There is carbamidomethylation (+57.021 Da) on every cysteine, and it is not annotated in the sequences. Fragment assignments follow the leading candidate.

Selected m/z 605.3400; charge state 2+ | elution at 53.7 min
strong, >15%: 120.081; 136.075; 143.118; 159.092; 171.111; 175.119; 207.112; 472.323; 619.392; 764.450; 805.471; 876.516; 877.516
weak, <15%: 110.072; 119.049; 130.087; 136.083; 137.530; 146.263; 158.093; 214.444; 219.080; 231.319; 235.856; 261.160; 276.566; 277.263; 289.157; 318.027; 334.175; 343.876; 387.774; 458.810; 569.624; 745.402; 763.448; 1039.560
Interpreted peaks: imm. F = 120.08; imm. Y = 136.08; a2 = 143.12; y1-NH3 = 158.09; imm. W = 159.09; b2 = 171.11; y1 = 175.12; internal-FL = 261.16; b3 = 334.18; y4 = 472.32; y5 = 619.39; y6 = 805.47; y7 = 876.52
Likeliest peptide: AVYAWFLALR
P(correct): 99%
Molecular formula: C61H88N14O12
Monoisotopic mass: 1208.6706 Da
Matched intensity: 64%
Bonds covered: 6 of 9
Neutral mass: 1208.665 Da
Order not fixed by the main ion series: A1-V2, L7-L9

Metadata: The specimen is from Homo sapiens. Digestion enzyme: trypsin. Ion dissociation was performed by HCD.